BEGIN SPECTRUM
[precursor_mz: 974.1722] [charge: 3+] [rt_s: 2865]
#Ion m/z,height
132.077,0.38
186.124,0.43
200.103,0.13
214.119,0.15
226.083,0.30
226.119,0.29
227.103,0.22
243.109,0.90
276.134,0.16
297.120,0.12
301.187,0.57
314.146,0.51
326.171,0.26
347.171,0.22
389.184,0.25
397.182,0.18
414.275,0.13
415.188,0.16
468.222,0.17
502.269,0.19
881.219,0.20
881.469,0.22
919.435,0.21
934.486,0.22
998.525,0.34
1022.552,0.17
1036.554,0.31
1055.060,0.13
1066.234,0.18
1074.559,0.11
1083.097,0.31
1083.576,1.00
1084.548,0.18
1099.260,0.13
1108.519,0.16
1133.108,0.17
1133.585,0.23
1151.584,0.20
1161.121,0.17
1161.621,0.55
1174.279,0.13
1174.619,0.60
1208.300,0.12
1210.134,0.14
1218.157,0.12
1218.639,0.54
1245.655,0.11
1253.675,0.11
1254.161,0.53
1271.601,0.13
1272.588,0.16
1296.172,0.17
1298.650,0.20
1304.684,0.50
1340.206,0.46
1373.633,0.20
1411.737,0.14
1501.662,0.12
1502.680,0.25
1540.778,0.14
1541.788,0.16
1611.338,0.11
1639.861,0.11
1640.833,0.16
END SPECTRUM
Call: NQATANGVGLQGAVVELFDSSGNFIQRK
Certainty: very likely, 90%
Next best: nothing close
Mods: none
Molecular formula: C126H202N38O42
Theoretical neutral mass: 2919.4839 Da
Precursor error: +3.7 ppm
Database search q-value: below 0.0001
Protein: Na-Ca exchanger/integrin-beta4 (Celly_0517, F0RA23)
Location: 859-886
Species: Cellulophaga lytica
Observed mass: 2919.495 Da
Labelled peaks: 1036.55 = y9, 1151.58 = y10, 1298.65 = y11, 1411.74 = y12, 1540.78 = y13, 1639.86 = y14, 1161.12 = y22++, 243.11 = b2, 314.15 = b3, 1074.56 = y20-NH3++, 226.08 = b2-NH3, 297.12 = b3-NH3, 397.18 = b4-H2O, 468.22 = b5-H2O, 214.12 = int GVG, 1541.79 = y13 iso1

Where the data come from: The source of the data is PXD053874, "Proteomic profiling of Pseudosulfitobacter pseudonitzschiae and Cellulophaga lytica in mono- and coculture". The study covers Cellulophaga lytica and Pseudosulfitobacter pseudonitzschiae. Proteolysis: trypsin. Precursors were fragmented using HCD; instrument: Orbitrap Exploris 480.